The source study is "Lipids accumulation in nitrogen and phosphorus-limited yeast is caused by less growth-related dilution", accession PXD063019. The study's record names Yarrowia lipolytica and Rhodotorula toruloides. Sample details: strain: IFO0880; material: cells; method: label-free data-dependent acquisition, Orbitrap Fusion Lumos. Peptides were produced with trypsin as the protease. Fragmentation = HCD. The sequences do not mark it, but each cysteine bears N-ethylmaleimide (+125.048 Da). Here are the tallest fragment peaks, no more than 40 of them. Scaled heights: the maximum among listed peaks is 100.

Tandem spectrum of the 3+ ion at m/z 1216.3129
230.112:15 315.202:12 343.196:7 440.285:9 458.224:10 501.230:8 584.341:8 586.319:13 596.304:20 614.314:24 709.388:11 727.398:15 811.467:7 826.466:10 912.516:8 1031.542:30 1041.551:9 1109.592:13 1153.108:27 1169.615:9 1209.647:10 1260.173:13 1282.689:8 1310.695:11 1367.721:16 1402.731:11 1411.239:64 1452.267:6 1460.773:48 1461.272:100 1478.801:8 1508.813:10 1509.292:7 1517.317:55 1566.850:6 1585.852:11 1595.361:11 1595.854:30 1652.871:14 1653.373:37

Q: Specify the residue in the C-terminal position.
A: Lysine [K].

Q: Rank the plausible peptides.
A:
- TAGIDGVIVSNTTISRPPSAGSSPVLQETGGLSGPPVK	firm, 99%

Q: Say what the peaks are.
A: b3+ at 230.112 | a4+ at 315.202 | b4+ at 343.196 | y4+ at 440.285 | b5+ at 458.224 | y6+ at 584.341 | a7+ at 586.319 | b7-H2O+ at 596.304 | b7+ at 614.314 | b8-H2O+ at 709.388 | b8+ at 727.398 | y9+ at 811.467 | b9+ at 826.466 | y10+ at 912.516 | y22++ at 1031.542 | y11+ at 1041.551 | y23++ at 1109.592 | y24++ at 1153.108 | y12+ at 1169.615 | y25++ at 1209.647 | y26++ at 1260.173 | y13+ at 1282.689 | y27++ at 1310.695 | y28++ at 1367.721 | y29-NH3++ at 1402.731 | y29++ at 1411.239 | y30-NH3++ at 1452.267 | y30++ at 1460.773 | y30++ M+1 at 1461.272 | y31-NH3++ at 1508.813 | y31++ at 1517.317 | y32++ at 1566.850 | b16+ at 1585.852 | y33++ at 1595.361 | y33++ M+1 at 1595.854 | y17+ at 1652.871

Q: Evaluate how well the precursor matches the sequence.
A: The m/z calculates to 1216.3144, so the error is -1.2 ppm.

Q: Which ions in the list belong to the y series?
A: y4, y6, y9, y10, y11, y12, y13, y17, y22, y23, y24, y25, y26, y27, y28, y29, y30, y31, y32 and y33.

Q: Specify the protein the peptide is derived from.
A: Dihydroorotate dehydrogenase (quinone), mitochondrial (FGENESH: predicted gene_1.395, A0A0K3C4I5, Rhodotorula toruloides), residues 407 to 444 (not unique: other genes encoding it, 1).

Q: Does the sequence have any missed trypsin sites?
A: There are none.